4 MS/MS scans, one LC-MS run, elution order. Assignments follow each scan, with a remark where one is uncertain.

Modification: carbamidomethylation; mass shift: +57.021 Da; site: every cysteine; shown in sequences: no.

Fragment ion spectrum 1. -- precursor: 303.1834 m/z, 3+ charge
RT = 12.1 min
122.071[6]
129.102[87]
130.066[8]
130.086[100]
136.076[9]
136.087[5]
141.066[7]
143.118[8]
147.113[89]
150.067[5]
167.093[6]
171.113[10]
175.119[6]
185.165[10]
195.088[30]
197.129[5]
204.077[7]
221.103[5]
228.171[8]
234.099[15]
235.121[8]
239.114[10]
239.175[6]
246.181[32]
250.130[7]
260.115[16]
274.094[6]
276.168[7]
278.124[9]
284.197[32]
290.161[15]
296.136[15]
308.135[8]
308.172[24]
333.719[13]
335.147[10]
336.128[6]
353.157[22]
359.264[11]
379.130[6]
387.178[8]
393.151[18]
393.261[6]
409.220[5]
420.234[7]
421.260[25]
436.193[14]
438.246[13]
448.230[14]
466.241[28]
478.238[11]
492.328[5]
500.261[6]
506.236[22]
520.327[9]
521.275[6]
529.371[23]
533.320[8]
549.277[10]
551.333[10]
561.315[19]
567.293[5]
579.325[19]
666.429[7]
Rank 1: T(-h2o)GTHGLLVK
Confidence: 55%
Other possibilities: TGT(-h2o)HGLLVK 35%
Positional isomers that this scan does not fully resolve.
Observed mass: 906.528 Da
Identified fragments (top candidate): 147.113 -> y1+, 246.181 -> y2+, 359.264 -> y3+, 529.371 -> y5+, 666.429 -> y6+, 333.719 -> y6++, 141.066 -> b2+, 436.193 -> b5+, 549.277 -> b6+, 129.102 -> y1-H2O+, 130.086 -> y1-NH3+, 228.171 -> y2-H2O+, 278.124 -> int(GTH-H2O), 284.197 -> int(GLL), 296.136 -> int(GTH), 308.172 -> int(HGL), 353.157 -> int(GTHG), 409.220 -> int(THGL)

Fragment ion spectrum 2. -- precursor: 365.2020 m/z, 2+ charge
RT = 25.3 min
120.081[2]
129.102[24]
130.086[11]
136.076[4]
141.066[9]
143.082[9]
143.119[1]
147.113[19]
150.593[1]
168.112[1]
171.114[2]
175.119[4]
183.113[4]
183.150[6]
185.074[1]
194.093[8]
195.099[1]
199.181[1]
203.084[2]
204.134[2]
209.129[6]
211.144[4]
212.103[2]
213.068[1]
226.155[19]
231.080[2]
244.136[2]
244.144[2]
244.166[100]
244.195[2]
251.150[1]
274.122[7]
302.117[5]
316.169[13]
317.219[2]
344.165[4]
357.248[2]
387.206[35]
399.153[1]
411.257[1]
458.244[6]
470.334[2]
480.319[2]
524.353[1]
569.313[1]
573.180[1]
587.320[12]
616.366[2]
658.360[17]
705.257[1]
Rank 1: M(ox)T(-h2o)AALPK
Confidence: 90%
Modified residues: oxidation on M1 and dehydration on T2; Observed mass: 728.389 Da; Residues the ladder does not order: M1-T2
Identified fragments: 147.113 -> y1+, 244.166 -> y2+, 357.248 -> y3+, 231.080 -> b2+, 302.117 -> b3+, 129.102 -> y1-H2O+, 130.086 -> y1-NH3+, 226.155 -> y2-H2O+, 411.257 -> y4-NH3+, 213.068 -> b2-H2O+, 203.084 -> a2+, 274.122 -> a3+, 143.082 -> int(AA), 183.150 -> int(LP-CO), 211.144 -> int(LP)

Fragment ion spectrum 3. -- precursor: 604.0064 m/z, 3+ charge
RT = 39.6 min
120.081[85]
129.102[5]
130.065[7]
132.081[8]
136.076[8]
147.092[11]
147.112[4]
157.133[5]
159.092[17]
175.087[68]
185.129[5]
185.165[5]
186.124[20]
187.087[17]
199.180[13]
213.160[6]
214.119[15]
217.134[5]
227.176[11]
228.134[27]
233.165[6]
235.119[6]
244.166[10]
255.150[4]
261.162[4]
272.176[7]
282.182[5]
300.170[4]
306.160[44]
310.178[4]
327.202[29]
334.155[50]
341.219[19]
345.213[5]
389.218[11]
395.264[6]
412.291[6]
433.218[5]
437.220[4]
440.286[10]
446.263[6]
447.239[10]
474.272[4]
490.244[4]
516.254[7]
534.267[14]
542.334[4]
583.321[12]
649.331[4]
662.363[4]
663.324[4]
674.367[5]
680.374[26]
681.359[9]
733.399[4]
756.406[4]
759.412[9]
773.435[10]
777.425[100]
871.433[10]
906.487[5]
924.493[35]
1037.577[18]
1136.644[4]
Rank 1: FWLLNVLFPPHTTPK
Confidence: 99%
Modified residues: none; Observed mass: 1808.997 Da; Peptide ends: one end was not made by the enzyme; Residues the ladder does not order: F1-W2, L4-N5
Identified fragments: 147.112 -> y1+, 244.166 -> y2+, 345.213 -> y3+, 446.263 -> y4+, 583.321 -> y5+, 680.374 -> y6+, 777.425 -> y7+, 389.218 -> y7++, 924.493 -> y8+, 1037.577 -> y9+, 1136.644 -> y10+, 334.155 -> b2+, 447.239 -> b3+, 674.367 -> b5+, 773.435 -> b6+, 733.399 -> b12++, 129.102 -> y1-H2O+, 327.202 -> y3-H2O+, 662.363 -> y6-H2O+, 759.412 -> y7-H2O+, 906.487 -> y8-H2O+, 756.406 -> b6-NH3+, 306.160 -> a2+, 185.165 -> int(VL-CO), 186.124 -> int(NV-CO), 199.180 -> int(LL-CO), 213.160 -> int(VL), 214.119 -> int(NV), 227.176 -> int(LL), 228.134 -> int(LN), 233.165 -> int(LF-CO), 235.119 -> int(PH), 261.162 -> int(LF), 272.176 -> int(WL-CO), 300.170 -> int(WL), 341.219 -> int(LLN), 433.218 -> int(PPHT), 440.286 -> int(LLNV), 474.272 -> int(NVLF), 534.267 -> int(PPHTT), 120.081 -> immonium F, 159.092 -> immonium W

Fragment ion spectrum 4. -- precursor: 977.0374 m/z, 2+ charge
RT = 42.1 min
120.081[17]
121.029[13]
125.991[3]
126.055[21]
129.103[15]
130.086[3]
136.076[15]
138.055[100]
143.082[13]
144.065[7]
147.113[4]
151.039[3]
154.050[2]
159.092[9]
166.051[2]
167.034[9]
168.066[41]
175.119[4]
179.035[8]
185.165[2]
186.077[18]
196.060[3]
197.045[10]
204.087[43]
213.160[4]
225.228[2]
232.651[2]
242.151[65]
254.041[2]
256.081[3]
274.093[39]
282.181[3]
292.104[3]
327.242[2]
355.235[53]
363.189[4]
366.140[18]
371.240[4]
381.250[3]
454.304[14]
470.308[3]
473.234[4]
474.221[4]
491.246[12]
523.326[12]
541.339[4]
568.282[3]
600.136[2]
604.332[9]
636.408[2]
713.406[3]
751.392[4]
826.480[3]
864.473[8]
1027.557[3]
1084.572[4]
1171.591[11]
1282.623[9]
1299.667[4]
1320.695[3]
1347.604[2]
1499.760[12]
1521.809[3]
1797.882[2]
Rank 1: (carb)-VVLVSLQSGYLFIQTDK
Confidence: 90%
Modified residues: carbamylation on the N-terminus; Observed mass: 1952.060 Da; Residues the ladder does not order: T15-D16
Identified fragments: 147.113 -> y1+, 363.189 -> y3+, 491.246 -> y4+, 604.332 -> y5+, 751.392 -> y6+, 864.473 -> y7+, 1027.557 -> y8+, 1084.572 -> y9+, 1171.591 -> y10+, 1299.667 -> y11+, 1499.760 -> y13+, 143.082 -> b1+, 242.151 -> b2+, 355.235 -> b3+, 454.304 -> b4+, 541.339 -> b5+, 129.103 -> y1-H2O+, 130.086 -> y1-NH3+, 473.234 -> y4-H2O+, 474.221 -> y4-NH3+, 1282.623 -> y11-NH3+, 523.326 -> b5-H2O+, 636.408 -> b6-H2O+, 327.242 -> a3+, 185.165 -> int(VL-CO), 213.160 -> int(VL), 120.081 -> immonium F, 136.076 -> immonium Y

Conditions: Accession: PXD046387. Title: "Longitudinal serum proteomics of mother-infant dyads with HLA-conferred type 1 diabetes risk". In terms of species, the sample is from Homo sapiens. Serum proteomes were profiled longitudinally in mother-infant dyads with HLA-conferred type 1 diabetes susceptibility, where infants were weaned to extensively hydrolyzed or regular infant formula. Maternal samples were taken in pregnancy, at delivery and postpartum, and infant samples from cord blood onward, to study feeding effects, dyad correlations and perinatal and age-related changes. Sample conditions: material: serum; clinical group: HLA-conferred type 1 diabetes risk. Digestion was done with trypsin. Spectra were recorded on Q Exactive HF using HCD fragmentation.